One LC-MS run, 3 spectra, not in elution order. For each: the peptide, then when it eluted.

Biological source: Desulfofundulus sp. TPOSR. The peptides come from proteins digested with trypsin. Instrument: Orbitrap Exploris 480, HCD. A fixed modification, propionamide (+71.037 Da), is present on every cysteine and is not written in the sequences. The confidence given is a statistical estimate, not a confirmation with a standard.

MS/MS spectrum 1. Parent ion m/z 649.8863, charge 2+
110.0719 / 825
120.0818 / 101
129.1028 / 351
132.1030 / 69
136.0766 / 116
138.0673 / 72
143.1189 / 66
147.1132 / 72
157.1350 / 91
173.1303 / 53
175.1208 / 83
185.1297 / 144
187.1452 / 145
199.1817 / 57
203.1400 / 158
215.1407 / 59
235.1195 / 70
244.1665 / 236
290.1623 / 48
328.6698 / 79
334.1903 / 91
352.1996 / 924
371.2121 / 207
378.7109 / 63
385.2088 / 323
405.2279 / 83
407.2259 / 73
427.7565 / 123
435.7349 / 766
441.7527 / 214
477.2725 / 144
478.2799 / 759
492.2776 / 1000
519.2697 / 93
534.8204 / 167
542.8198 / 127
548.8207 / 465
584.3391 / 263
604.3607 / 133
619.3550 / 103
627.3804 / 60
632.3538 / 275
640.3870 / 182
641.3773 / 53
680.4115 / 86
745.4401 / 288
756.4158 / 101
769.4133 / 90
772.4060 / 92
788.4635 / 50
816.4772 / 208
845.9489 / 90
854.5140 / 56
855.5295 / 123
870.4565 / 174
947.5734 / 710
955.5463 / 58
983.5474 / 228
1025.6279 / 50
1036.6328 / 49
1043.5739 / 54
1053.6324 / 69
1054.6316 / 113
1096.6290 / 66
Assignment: TLHPAVHGGILAL (high)
Fragment assignments:
110.0719,immonium H
132.1030,y(1)+
185.1297,y(2)-H2O+
187.1452,a(2)+
203.1400,y(2)+
215.1407,b(2)+
235.1195,int. HP
334.1903,b(3)-H2O+
352.1996,b(3)+
378.7109,b(7)++
405.2279,int. HPAV
407.2259,b(8)++
435.7349,b(9)++
492.2776,b(10)++
519.2697,int. PAVHGG
542.8198,y(11)++
548.8207,b(11)++
584.3391,b(12)++
619.3550,b(6)+
641.3773,prec-NH3++
680.4115,y(7)+
756.4158,b(7)+
870.4565,b(9)+
947.5734,y(10)+
955.5463,a(10)+
983.5474,b(10)+
1096.6290,b(11)+
RT (min): 28.8

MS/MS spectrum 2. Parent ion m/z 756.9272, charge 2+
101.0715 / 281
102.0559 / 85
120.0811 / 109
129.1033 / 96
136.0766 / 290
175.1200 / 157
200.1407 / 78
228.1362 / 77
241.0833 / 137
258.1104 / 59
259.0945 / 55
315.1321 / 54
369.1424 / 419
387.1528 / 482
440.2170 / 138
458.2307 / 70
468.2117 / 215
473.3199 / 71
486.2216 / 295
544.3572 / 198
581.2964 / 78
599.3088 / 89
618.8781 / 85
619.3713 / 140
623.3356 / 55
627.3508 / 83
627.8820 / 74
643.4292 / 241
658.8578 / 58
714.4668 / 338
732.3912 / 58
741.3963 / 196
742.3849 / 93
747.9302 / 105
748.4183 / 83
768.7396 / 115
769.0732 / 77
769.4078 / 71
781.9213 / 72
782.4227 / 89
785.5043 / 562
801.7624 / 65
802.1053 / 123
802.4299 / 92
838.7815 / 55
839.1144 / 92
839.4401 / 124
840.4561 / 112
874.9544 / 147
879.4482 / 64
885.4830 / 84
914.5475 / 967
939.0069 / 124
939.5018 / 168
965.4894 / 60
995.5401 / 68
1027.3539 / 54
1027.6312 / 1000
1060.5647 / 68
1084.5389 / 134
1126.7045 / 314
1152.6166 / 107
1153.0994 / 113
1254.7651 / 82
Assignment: EEQVIEAAVAAVKR (high)
Fragment assignments:
101.0715,immonium Q
102.0559,a(1)+
175.1200,y(1)+
200.1407,int. QV-CO
228.1362,int. QV
241.0833,b(2)-H2O+
258.1104,int. EQ
259.0945,b(2)+
369.1424,b(3)-H2O+
387.1528,b(3)+
458.2307,a(4)+
468.2117,b(4)-H2O+
473.3199,y(4)+
486.2216,b(4)+
544.3572,y(5)+
581.2964,b(5)-H2O+
599.3088,b(5)+
618.8781,y(12)-H2O++
619.3713,y(12)-NH3++
627.8820,y(12)++
643.4292,y(6)+
714.4668,y(7)+
747.9302,prec-H2O++
748.4183,prec-NH3++
785.5043,y(8)+
914.5475,y(9)+
1027.6312,y(10)+
1126.7045,y(11)+
1254.7651,y(12)+
RT (min): 41.1

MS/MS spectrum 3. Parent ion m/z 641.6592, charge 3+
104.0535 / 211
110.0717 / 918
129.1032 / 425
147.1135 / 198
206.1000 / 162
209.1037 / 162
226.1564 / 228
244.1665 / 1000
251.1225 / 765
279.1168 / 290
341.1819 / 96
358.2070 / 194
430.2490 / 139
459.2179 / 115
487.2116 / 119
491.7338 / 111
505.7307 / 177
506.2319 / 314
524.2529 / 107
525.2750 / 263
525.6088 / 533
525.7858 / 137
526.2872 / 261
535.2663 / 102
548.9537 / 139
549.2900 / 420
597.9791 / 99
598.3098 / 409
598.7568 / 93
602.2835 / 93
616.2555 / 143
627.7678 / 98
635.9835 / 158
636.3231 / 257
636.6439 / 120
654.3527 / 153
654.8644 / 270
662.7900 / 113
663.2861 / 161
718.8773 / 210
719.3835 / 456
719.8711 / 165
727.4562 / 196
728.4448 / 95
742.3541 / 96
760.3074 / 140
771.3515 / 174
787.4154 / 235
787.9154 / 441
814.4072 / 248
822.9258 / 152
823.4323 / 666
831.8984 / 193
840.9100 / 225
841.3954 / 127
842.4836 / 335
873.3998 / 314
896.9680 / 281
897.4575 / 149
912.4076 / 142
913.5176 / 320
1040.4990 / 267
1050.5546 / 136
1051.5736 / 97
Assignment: MFAHESGIHADGALKNPK (high)
Fragment assignments:
104.0535,immonium M
110.0717,immonium H
129.1032,y(1)-H2O+
147.1135,y(1)+
209.1037,int. AH
226.1564,y(2)-H2O+
244.1665,y(2)+
251.1225,a(2)+
279.1168,b(2)+
341.1819,y(3)-NH3+
358.2070,y(3)+
459.2179,a(4)+
487.2116,b(4)+
505.7307,b(9)++
525.2750,y(15)+++
525.7858,y(10)++
548.9537,y(16)+++
597.9791,y(17)+++
598.7568,b(11)++
616.2555,b(5)+
635.9835,prec-NH3+++
636.3231,prec-NH3+++ M+1
654.3527,y(13)++
662.7900,b(13)++
663.2861,b(13)++ M+1
718.8773,y(14)++
727.4562,y(7)+
760.3074,b(7)+
787.4154,y(15)++
787.9154,y(15)++ M+1
814.4072,y(16)-NH3++
822.9258,y(16)++
831.8984,b(16)-NH3++
842.4836,y(8)+
873.3998,b(8)+
913.5176,y(9)+
1050.5546,y(10)+
RT (min): 15.4